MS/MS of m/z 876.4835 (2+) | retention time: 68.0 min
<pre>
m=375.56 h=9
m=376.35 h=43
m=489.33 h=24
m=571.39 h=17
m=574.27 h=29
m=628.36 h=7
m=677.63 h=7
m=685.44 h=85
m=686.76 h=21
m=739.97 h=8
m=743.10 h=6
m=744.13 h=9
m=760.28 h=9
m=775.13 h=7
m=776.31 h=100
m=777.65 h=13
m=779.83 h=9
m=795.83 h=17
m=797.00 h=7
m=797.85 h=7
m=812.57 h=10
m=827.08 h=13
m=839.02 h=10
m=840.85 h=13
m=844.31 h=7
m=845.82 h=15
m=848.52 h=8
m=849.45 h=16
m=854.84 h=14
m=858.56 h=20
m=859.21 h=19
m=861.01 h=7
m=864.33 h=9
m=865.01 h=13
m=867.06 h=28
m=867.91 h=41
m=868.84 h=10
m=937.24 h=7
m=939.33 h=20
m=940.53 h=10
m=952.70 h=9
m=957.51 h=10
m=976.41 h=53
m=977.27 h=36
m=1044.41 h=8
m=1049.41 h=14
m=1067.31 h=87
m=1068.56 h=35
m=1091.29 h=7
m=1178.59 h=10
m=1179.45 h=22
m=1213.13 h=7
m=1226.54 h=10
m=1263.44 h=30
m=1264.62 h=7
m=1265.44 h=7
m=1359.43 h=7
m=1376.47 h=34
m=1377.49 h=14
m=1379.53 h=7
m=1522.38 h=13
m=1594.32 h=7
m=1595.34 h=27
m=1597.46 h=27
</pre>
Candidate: (tmt)-SQESDYQPVIK(tmt)
ID confidence: firm
Cleavages seen: 6 of 10
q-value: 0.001
From protein: Intraflagellar transport protein 74 homolog (Ift74, Q8BKE9)
Residues: 567-577
Taxon: Mus musculus
Observed mass: 1750.952 Da
Fragment ions: 376.35 = y1, 489.33 = y2, 685.44 = y4, 976.41 = y6, 1178.59 = y8, 574.27 = b3, 776.31 = b5, 939.33 = b6, 1067.31 = b7, 1263.44 = b9, 1376.47 = b10, 571.39 = y3-NH3, 1049.41 = b7-H2O, 1359.43 = b10-NH3, 977.27 = y6 M+1, 1264.62 = b9 M+1, 1377.49 = b10 M+1

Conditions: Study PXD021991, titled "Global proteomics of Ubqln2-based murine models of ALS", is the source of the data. The study's record names Homo sapiens and Mus musculus. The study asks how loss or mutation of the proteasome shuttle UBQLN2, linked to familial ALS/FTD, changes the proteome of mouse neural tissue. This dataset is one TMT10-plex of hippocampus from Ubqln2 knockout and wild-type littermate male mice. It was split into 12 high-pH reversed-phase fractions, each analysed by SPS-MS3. Conditions of this sample: material: hippocampus; tmt channels: Ubqln2 knockout and wild type littermates mixed; method: TMT10-plex SPS-MS3, Orbitrap Fusion; fraction: 12. Protein digestion was performed with trypsin. How were the ions fragmented? By CID. Fragments were measured at unit resolution, so match them within 0.5 m/z.